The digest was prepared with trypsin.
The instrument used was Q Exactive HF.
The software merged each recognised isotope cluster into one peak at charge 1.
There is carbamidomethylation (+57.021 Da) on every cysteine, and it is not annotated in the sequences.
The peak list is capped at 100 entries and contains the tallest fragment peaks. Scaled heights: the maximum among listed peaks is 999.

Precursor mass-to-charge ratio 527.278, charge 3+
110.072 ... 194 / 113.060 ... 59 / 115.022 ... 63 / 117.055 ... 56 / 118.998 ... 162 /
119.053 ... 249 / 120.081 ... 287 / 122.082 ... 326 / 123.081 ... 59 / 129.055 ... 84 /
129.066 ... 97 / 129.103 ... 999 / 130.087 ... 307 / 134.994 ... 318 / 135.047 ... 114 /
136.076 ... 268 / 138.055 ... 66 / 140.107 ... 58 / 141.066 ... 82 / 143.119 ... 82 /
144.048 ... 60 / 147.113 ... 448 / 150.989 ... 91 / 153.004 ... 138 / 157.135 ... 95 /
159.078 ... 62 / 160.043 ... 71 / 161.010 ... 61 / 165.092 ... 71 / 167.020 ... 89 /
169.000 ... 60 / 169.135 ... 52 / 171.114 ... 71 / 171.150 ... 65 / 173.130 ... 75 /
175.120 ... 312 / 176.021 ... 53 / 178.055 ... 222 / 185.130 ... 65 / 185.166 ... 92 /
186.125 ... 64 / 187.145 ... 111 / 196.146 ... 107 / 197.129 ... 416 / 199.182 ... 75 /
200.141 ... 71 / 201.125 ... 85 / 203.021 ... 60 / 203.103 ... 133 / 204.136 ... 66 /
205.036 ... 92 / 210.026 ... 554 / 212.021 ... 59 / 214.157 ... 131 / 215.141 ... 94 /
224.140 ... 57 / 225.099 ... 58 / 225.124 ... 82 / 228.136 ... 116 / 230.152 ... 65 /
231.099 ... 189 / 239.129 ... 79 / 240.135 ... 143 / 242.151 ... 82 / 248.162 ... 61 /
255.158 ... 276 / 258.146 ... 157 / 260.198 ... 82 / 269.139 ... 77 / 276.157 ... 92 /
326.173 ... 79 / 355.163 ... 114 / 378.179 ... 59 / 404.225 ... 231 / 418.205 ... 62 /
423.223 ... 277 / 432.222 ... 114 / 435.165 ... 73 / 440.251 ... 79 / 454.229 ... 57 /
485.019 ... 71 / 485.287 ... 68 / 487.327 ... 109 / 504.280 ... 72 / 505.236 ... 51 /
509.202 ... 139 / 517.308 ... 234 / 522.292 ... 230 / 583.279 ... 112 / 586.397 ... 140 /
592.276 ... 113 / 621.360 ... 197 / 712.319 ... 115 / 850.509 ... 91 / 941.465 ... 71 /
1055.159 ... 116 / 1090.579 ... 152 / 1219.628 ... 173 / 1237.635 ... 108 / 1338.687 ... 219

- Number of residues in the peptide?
  Its length is 13 residues.

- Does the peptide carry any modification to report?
  None to report.

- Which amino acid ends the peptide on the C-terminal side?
  K, that is, lysine.

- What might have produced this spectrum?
  QLTEEETKVVFEK
How sure: 99%

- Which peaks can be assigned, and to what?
  129.103 = y1-H2O, 147.113 = y1, 130.087 = y1-NH3, 120.081 = imm(F), 423.223 = y3, 522.292 = y4, 1338.687 = y11, 621.360 = y5, 1219.628 = y10-H2O, 258.146 = y2-H2O, 1090.579 = y9-H2O, 214.157 = a2, 712.319 = b6-H2O, 583.279 = b5-H2O, 1237.635 = y10, 276.157 = y2, 850.509 = y7, 242.151 = b2, 225.124 = b2-NH3, 326.173 = b3-NH3, 504.280 = y4-H2O, 941.465 = b8-H2O, 224.140 = b2-H2O, 454.229 = b4-H2O

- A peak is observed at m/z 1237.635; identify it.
  m/z 1237.635 corresponds to y10, i.e. the last 10 residues (EEETKVVFEK), charge 1+.